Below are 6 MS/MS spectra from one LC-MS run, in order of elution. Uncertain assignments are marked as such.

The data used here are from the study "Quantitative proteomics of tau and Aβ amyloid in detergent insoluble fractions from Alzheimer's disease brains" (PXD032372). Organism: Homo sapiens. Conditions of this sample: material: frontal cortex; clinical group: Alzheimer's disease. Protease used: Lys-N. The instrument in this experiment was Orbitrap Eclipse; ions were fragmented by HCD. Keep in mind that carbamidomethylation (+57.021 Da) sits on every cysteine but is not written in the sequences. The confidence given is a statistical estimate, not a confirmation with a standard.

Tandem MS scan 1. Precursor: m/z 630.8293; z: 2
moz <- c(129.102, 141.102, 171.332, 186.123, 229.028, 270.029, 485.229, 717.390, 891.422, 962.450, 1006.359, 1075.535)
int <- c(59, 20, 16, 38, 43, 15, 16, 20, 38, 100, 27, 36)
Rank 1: KGIAEGTFSHLT
Conf.: 80%
Other contenders: KGIAVMDKEGNV - 5%
More than one sequence is compatible with the scan.
Explained peaks for the first candidate:
- b2, 186.123
- y8, 891.422
- y9, 962.450
- y10, 1075.535

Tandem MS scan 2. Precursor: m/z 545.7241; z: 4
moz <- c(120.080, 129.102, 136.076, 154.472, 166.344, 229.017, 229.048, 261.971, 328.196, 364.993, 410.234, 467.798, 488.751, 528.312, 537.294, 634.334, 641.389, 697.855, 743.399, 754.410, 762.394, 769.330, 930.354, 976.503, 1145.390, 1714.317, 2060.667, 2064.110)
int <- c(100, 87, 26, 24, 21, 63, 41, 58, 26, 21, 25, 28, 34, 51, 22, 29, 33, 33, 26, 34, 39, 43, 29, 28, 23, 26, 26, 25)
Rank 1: no peptide assigned

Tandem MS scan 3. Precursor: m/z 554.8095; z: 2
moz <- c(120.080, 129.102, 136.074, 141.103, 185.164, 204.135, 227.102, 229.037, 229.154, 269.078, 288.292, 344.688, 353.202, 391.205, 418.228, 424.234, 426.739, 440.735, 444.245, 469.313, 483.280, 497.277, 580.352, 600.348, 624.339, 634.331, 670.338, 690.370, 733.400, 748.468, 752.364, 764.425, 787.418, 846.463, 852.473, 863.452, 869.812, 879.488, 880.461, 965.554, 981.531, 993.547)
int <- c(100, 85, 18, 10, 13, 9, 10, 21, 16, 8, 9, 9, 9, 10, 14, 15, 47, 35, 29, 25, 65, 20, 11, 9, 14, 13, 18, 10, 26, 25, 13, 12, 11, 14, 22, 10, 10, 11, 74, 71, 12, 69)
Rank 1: KFSRDVFLP
Conf.: 85%
Other contenders: none found
Explained peaks:
- imm F, 120.080
- y2, 229.154
- int FSR, 391.205
- b7++, 440.735
- b8++, 497.277
- b5, 634.331
- b6, 733.400
- a7, 852.473
- b7, 880.461
- a8, 965.554
- b8, 993.547

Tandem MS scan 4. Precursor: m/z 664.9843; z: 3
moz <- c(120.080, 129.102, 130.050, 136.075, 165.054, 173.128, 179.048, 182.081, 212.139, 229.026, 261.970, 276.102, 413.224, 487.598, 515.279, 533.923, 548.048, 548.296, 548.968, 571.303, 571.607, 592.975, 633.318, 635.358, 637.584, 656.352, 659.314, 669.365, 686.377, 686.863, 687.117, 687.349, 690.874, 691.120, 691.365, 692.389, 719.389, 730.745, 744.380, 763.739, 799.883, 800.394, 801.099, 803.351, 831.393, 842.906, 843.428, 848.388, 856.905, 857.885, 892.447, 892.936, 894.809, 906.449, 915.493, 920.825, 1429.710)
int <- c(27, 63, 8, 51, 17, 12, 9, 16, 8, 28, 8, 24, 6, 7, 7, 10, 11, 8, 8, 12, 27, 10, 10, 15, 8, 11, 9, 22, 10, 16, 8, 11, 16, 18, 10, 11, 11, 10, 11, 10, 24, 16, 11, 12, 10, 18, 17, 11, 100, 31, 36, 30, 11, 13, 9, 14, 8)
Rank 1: [Acetyl]-SLSRSEEMHRLTENVY
Conf.: 90%
Other contenders: none found
Explained peaks:
- b1, 130.050
- imm Y, 136.075
- y1, 182.081
- prec-NH3+++, 659.314
- b13++, 799.883
- b7, 831.393
- b14-NH3++, 848.388
- b14++, 856.905

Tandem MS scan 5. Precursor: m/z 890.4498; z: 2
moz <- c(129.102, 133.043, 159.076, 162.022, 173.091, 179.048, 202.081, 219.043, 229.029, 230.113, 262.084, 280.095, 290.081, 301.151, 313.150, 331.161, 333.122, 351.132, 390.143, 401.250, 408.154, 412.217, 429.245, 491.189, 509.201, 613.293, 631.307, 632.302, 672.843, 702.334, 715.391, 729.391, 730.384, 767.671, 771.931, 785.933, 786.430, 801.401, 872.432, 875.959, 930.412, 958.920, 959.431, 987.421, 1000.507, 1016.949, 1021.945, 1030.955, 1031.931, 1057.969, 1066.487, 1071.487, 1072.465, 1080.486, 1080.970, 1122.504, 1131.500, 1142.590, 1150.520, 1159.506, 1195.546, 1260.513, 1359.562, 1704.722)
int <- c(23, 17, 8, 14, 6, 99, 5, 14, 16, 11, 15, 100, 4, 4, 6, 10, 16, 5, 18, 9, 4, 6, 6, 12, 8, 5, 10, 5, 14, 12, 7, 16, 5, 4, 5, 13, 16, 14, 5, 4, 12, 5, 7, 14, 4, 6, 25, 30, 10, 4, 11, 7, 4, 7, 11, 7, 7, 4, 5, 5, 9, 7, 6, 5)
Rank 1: none found

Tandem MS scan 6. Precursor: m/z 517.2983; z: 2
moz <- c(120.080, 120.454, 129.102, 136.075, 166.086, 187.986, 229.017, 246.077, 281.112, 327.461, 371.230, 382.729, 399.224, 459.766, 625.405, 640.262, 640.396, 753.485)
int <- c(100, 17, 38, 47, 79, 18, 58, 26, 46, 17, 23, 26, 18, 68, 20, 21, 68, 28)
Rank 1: KLIEGVLDF
Conf.: 85%
Other contenders: none found
Explained peaks:
- imm F, 120.080
- y1, 166.086
- y2, 281.112
- int IEGV, 399.224
- b6, 640.396
- b7, 753.485